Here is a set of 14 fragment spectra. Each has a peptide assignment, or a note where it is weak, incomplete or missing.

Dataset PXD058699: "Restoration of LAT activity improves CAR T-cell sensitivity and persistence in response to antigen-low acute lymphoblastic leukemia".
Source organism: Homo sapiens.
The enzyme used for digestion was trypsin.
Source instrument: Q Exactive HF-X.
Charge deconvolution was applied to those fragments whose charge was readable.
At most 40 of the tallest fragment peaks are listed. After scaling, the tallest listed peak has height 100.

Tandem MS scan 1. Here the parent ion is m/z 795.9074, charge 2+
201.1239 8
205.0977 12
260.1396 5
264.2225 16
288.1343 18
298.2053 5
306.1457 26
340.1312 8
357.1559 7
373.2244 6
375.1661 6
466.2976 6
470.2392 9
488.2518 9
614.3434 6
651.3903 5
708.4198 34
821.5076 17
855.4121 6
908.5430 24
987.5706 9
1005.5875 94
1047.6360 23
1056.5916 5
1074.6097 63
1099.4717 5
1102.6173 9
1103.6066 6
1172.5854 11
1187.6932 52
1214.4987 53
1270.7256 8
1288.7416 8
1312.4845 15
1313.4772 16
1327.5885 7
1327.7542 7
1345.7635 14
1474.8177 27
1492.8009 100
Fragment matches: [(1074.6097, "y10-H3PO4"), (1214.4987, "b11"), (1187.6932, "y11-H3PO4"), (306.1457, "b3"), (288.1343, "b3-H2O"), (264.2225, "y2"), (1172.5854, "y10"), (1327.5885, "b12"), (1099.4717, "b10")]
Hits: {"AAYLQS[Phospho]LNSADLLK[Label:2H(4)]": "low, 40%", "AAYLQSLNS[Phospho]ADLLK[Label:2H(4)]": "very low, 15%"}
These differ only in where the modification sits.
Measured neutral mass: 1589.800 Da

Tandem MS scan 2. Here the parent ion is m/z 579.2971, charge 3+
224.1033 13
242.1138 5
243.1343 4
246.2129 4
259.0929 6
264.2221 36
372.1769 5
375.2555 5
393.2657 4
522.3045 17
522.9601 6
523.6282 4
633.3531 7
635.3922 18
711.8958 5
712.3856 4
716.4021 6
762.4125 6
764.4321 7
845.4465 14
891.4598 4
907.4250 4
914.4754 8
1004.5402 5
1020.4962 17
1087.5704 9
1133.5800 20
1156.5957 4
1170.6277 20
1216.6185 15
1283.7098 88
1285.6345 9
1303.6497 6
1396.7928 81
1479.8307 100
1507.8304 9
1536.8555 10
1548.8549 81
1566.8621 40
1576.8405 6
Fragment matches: [(1479.8307, "y12-H2O"), (1283.7098, "y10"), (1396.7928, "y11"), (1566.8621, "y13-H3PO4"), (264.2221, "y2"), (1170.6277, "y9"), (635.3922, "y5"), (522.3045, "y4"), (633.3531, "y10-H2O++"), (764.4321, "y6"), (259.0929, "internal EE"), (375.2555, "y3-H2O"), (242.1138, "b3-H3PO4"), (372.1769, "internal EEL"), (246.2129, "y2-H2O"), (243.1343, "internal EL"), (393.2657, "y3")]
Hits: {"AS[Phospho]TLLR[Label:13C(6)]DEELEEIK[Label:2H(4)]": "medium, 70%", "AST[Phospho]LLR[Label:13C(6)]DEELEEIK[Label:2H(4)]": "very low, 25%"}
These differ only in where the modification sits.
Measured neutral mass: 1734.869 Da

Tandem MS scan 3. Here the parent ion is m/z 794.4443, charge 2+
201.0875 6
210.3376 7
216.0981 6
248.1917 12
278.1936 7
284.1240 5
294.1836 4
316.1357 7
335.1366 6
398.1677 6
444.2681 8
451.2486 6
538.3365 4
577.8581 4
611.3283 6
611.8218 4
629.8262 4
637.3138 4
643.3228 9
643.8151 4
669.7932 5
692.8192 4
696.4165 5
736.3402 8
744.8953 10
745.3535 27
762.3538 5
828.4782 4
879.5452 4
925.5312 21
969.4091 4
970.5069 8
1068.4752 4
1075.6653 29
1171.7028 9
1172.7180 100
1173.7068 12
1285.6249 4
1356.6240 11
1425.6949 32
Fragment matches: [(1172.7180, "y10"), (1075.6653, "y9"), (248.1917, "y2"), (398.1677, "b4-H2O"), (201.0875, "b2"), (216.0981, "internal TN"), (284.1240, "b3-H2O"), (879.5452, "y7"), (538.3365, "y9++"), (577.8581, "y10-H2O++"), (294.1836, "internal PPV")]
Hits: {"EATNPPVIQEEK[Label:2H(4)]PK[Label:2H(4)]": "medium, 80%"}
Measured neutral mass: 1586.874 Da

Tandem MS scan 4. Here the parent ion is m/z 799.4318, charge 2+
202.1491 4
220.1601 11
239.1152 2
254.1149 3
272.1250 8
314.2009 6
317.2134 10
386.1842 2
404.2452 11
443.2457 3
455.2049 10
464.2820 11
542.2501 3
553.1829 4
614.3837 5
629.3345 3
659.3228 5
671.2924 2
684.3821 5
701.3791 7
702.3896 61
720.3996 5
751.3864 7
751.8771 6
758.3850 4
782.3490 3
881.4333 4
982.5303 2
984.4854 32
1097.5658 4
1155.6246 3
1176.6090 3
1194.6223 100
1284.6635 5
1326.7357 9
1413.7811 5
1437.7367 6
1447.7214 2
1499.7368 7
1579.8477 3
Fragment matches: [(1194.6223, "y10"), (984.4854, "y8"), (404.2452, "b4"), (220.1601, "internal SK[Label:2H(4)]"), (317.2134, "internal PSK[Label:2H(4)]"), (1326.7357, "y11"), (272.1250, "b3"), (314.2009, "y2"), (1284.6635, "b12"), (659.3228, "y5"), (1413.7811, "y12"), (614.3837, "b6"), (202.1491, "internal SK[Label:2H(4)]-H2O"), (758.3850, "y6"), (1097.5658, "y9"), (254.1149, "b3-H2O"), (1155.6246, "b11"), (1176.6090, "y10-H2O"), (443.2457, "y3"), (542.2501, "internal PEVTD"), (1447.7214, "b13"), (671.2924, "internal PEVTDE")]
Hits: {"SPSK[Label:2H(4)]PLPEVTDEYK[Label:2H(4)]": "high, 99%"}
Calculated monoisotopic mass: 1596.8487 Da
Precursor mass error: +0.2 ppm
Explained intensity: 62%
Bond coverage: 10 of 13
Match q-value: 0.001
Measured neutral mass: 1596.849 Da

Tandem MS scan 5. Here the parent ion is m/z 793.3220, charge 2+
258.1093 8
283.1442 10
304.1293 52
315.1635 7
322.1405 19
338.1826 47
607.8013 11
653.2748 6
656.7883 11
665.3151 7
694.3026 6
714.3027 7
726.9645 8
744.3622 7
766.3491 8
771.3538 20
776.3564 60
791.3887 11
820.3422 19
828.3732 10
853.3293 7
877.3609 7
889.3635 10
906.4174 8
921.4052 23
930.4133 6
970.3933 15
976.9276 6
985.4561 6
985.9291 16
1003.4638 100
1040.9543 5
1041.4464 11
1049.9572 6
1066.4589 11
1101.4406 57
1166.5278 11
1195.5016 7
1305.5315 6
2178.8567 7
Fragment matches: [(1003.4638, "y10-H3PO4"), (1101.4406, "y10"), (304.1293, "b3-H2O"), (322.1405, "b3"), (1166.5278, "y11-H3PO4"), (791.3887, "y8-H3PO4"), (889.3635, "y8"), (258.1093, "internal QE"), (906.4174, "y9-H3PO4")]
Hits: {"SSFYPDGGDQET[Phospho]AK[Label:2H(4)]": "fairly high, 90%"}
Calculated monoisotopic mass: 1584.6283 Da
Precursor mass error: +0.7 ppm
Explained intensity: 42%
Bond coverage: 3 of 13
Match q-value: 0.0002
Measured neutral mass: 1584.629 Da

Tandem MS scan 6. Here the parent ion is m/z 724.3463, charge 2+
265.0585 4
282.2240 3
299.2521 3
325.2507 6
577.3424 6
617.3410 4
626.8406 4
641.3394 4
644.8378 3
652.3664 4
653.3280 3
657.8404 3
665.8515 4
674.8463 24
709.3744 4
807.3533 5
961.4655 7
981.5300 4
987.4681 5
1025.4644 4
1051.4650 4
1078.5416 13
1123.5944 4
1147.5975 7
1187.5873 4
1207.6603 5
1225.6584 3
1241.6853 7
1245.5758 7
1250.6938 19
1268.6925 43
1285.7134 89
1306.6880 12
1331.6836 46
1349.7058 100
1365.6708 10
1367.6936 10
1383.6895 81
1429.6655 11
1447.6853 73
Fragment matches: [(1447.6853, "precursor"), (325.2507, "b2"), (577.3424, "y5-CH4SO"), (807.3533, "b6"), (1025.4644, "y9-H3PO4"), (641.3394, "y5"), (709.3744, "b6-H3PO4"), (1187.5873, "y10-H3PO4")]
Hits: {"R[Label:13C(6)]R[Label:13C(6)]S[Phospho]AEDELAM[Oxidation]R[Label:13C(6)]": "medium, 80%"}
Measured neutral mass: 1446.678 Da

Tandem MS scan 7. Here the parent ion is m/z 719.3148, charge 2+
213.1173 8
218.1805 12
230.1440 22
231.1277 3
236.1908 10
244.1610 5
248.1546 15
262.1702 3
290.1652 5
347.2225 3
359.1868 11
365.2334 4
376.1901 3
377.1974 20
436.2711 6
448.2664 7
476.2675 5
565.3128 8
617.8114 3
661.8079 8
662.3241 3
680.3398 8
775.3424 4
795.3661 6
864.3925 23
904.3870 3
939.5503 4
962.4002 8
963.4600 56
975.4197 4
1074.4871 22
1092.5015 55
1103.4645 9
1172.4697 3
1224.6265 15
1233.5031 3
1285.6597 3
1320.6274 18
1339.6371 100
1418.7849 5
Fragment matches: [(963.4600, "y8-H3PO4"), (1092.5015, "y9-H3PO4"), (1074.4871, "b9-H3PO4"), (230.1440, "b2-H2O"), (377.1974, "b3"), (1224.6265, "y10-H3PO4"), (248.1546, "b2"), (359.1868, "b3-H2O"), (661.8079, "y10++"), (244.1610, "internal K[Label:2H(4)]E-H2O"), (1172.4697, "b9"), (231.1277, "b2-NH3"), (262.1702, "internal K[Label:2H(4)]E")]
Hits: {"DK[Label:2H(4)]EQELS[Phospho]EEDK[Label:2H(4)]": "medium, 70%"}
Measured neutral mass: 1436.615 Da

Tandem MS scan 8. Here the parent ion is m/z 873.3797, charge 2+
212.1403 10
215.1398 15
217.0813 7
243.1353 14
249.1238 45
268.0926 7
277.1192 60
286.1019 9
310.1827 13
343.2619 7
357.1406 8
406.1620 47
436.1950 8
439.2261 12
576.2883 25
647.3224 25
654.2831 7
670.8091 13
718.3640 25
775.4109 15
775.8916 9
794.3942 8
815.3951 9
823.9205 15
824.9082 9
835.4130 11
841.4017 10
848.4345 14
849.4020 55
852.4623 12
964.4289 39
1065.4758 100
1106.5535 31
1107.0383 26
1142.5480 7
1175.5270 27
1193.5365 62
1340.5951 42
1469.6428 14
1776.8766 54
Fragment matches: [(1065.4758, "y9"), (1193.5365, "y10"), (277.1192, "b2"), (849.4020, "y7"), (406.1620, "b3"), (249.1238, "a2"), (1340.5951, "y11"), (964.4289, "y8"), (1175.5270, "y10-H2O"), (576.2883, "y4"), (647.3224, "y5"), (718.3640, "y6"), (1469.6428, "y12"), (670.8091, "y11++"), (310.1827, "y2"), (439.2261, "y3"), (217.0813, "internal TD")]
Hits: {"FEEFQTDMAAHEER[Label:13C(6)]": "high, 99%"}
Calculated monoisotopic mass: 1744.7458 Da
Precursor mass error: -0.6 ppm
Explained intensity: 66%
Bond coverage: 11 of 13
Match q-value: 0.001
Measured neutral mass: 1744.745 Da

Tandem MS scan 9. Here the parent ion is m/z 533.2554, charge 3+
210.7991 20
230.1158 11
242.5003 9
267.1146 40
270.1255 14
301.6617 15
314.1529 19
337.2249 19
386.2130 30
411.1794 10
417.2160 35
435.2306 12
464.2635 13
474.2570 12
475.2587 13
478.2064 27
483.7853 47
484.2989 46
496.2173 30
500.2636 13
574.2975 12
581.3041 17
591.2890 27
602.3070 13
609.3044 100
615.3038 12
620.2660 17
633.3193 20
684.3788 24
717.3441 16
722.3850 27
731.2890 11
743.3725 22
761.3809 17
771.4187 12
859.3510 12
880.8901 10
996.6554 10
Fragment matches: [(609.3044, "b5"), (417.2160, "b7-NH3++"), (496.2173, "b4"), (591.2890, "b5-H2O"), (478.2064, "b4-H2O"), (722.3850, "b6"), (581.3041, "a5"), (620.2660, "y5"), (859.3510, "y7-NH3"), (731.2890, "y6-NH3")]
Hits: {"EHTQLLQQS[Phospho]SSQK[Label:2H(4)]": "very low, 30%", "EHTQLLQQSS[Phospho]SQK[Label:2H(4)]": "very low, 30%", "EHTQLLQQSSS[Phospho]QK[Label:2H(4)]": "very low, 25%"}
These differ only in where the modification sits.
Measured neutral mass: 1596.744 Da

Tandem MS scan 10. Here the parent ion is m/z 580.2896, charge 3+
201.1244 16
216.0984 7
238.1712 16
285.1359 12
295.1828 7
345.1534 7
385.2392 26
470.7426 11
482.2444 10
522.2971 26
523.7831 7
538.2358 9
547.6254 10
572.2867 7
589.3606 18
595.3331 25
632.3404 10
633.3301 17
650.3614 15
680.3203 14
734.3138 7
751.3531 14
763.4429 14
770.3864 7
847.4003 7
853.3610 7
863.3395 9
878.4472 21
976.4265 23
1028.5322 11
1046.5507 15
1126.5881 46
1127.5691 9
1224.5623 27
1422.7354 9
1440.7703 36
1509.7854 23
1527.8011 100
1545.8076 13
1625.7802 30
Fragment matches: [(1527.8011, "y13-H3PO4"), (1440.7703, "y12-H3PO4"), (1625.7802, "y13"), (522.2971, "y4"), (385.2392, "y3"), (595.3331, "b5-H3PO4"), (976.4265, "b8"), (878.4472, "b8-H3PO4"), (633.3301, "y5-NH3"), (238.1712, "y2"), (201.1244, "b2"), (650.3614, "y5"), (763.4429, "y6"), (751.3531, "b12++"), (285.1359, "internal HF"), (523.7831, "y9++")]
Hits: {"LSYR[Label:13C(6)]S[Phospho]PGEIQHFSK[Label:2H(4)]": "fairly high, 95%"}
Calculated monoisotopic mass: 1737.8485 Da
Precursor mass error: -0.9 ppm
Explained intensity: 57%
Bond coverage: 8 of 13
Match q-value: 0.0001
Measured neutral mass: 1737.847 Da

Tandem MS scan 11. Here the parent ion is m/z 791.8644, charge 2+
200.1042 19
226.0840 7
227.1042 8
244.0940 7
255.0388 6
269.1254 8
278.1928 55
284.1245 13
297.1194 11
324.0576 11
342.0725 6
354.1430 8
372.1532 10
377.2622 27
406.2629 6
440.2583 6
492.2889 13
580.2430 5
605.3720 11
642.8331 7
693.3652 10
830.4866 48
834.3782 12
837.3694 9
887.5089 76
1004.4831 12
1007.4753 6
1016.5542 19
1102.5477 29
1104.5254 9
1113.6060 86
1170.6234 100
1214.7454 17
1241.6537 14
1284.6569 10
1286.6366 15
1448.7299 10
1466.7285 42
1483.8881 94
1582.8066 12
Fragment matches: [(1170.6234, "y11"), (1113.6060, "y10"), (887.5089, "y8"), (278.1928, "y2"), (830.4866, "y7"), (377.2622, "y3"), (1016.5542, "y9"), (1241.6537, "y12"), (492.2889, "y4"), (284.1245, "internal GPE"), (324.0576, "b3-H2O"), (605.3720, "y5"), (372.1532, "b5-H3PO4"), (227.1042, "internal PE"), (244.0940, "b3-H3PO4"), (255.0388, "b2"), (342.0725, "b3")]
Hits: {"S[Phospho]SSAGPEGPQLDVPR[Label:13C(6)]": "low, 60%", "SS[Phospho]SAGPEGPQLDVPR[Label:13C(6)]": "very low, 30%", "SSS[Phospho]AGPEGPQLDVPR[Label:13C(6)]": "very low, 5%"}
These differ only in where the modification sits.
Measured neutral mass: 1581.714 Da

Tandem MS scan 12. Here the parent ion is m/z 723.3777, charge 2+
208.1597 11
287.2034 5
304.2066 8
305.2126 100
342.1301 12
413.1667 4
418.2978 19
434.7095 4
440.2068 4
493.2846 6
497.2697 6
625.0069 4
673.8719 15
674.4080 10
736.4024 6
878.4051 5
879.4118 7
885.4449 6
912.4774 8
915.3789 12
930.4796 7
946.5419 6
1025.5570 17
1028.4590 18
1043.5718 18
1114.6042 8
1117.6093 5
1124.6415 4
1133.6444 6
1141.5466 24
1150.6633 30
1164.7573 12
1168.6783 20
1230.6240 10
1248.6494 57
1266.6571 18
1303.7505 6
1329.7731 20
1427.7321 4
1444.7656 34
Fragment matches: [(305.2126, "y3"), (1141.5466, "b10"), (418.2978, "y4"), (1043.5718, "b10-H3PO4"), (1028.4590, "b9"), (915.3789, "b8"), (208.1597, "y2"), (1114.6042, "y11-H3PO4"), (930.4796, "b9-H3PO4"), (287.2034, "y3-H2O")]
Hits: {"K[Label:2H(4)]TS[Phospho]EDQAAILPGK[Label:2H(4)]": "medium, 80%", "K[Label:2H(4)]T[Phospho]SEDQAAILPGK[Label:2H(4)]": "very low, 10%"}
These differ only in where the modification sits.
Measured neutral mass: 1444.741 Da

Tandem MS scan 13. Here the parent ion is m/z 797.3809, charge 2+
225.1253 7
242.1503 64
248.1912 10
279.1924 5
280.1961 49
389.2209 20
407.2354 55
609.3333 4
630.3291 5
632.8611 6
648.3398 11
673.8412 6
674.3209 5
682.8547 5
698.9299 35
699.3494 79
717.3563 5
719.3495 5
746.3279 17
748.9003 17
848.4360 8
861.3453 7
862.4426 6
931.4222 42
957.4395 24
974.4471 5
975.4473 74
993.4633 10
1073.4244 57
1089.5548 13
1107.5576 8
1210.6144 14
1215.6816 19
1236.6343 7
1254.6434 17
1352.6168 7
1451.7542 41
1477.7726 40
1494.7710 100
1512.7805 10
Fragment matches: [(975.4473, "y9-H3PO4"), (242.1503, "b2"), (1073.4244, "y9"), (407.2354, "y3"), (389.2209, "b3"), (1254.6434, "y11-H3PO4"), (1089.5548, "b10-H3PO4"), (648.3398, "y6-H3PO4"), (225.1253, "b2-NH3"), (1352.6168, "y11"), (861.3453, "y7")]
Hits: {"IQFK[Label:2H(4)]PDDGTT[Phospho]PER[Label:13C(6)]": "fairly high, 90%", "IQFK[Label:2H(4)]PDDGT[Phospho]TPER[Label:13C(6)]": "very low, 5%"}
These differ only in where the modification sits.
Calculated monoisotopic mass: 1592.7481 Da
Precursor mass error: -0.5 ppm
Explained intensity: 36%
Bond coverage: 5 of 12
Measured neutral mass: 1592.747 Da

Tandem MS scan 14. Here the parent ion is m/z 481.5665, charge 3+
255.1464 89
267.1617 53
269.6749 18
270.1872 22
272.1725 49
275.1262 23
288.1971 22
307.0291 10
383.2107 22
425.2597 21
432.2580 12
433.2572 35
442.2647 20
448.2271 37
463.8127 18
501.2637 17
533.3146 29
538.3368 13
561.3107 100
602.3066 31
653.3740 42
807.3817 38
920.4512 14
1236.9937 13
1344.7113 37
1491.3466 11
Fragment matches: [(561.3107, "b5-H3PO4"), (653.3740, "y5"), (807.3817, "b7-H3PO4"), (448.2271, "b4-H3PO4"), (270.1872, "y2-H2O"), (288.1971, "y2"), (425.2597, "y3"), (269.6749, "y4++"), (920.4512, "b8-H3PO4"), (538.3368, "y4")]
Hits: {"R[Label:13C(6)]SES[Phospho]LMDIHHK[Label:2H(4)]": "medium, 70%", "R[Label:13C(6)]S[Phospho]ESLMDIHHK[Label:2H(4)]": "very low, 30%"}
These differ only in where the modification sits.
Measured neutral mass: 1441.678 Da